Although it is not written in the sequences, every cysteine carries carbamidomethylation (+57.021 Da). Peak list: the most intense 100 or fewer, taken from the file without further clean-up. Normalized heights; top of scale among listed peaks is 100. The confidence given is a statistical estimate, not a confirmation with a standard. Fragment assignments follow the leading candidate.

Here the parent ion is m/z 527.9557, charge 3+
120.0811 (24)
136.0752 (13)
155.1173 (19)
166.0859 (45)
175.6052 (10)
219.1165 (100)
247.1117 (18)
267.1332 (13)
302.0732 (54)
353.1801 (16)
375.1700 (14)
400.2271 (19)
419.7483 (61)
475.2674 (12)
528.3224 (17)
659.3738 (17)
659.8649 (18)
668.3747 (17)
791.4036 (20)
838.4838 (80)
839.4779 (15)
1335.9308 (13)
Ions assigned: a2+ at 219.1165, b2+ at 247.1117, b3+ at 375.1700, y3+ at 400.2271, y7++ at 419.7483, y8-NH3++ at 475.2674, y11-NH3++ at 659.8649, y11++ at 668.3747, y7+ at 838.4838
Plausible peptides:
1. M(ox)VQQLQPNVKPQR (confidence 90%)
Monoisotopic mass: 1580.8457 Da
Precursor error: -0.3 ppm
Backbone bonds with an ion: 4 of 12
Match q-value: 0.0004
Neutral mass: 1580.845 Da
Residues whose order the peaks leave open: M1-V2, Q4-Q6, P7-K10, P11-R13

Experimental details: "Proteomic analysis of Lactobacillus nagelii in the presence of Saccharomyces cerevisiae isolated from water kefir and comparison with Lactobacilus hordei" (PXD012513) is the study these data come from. Experimental condition: organism: Liquorilactobacillus hordei; strain: TMW 1.1822; material: whole culture cells; treatment: none (single culture); time: 10 hour; medium: water kefir medium. Digestion enzyme: trypsin. Acquired on Q Exactive HF with HCD.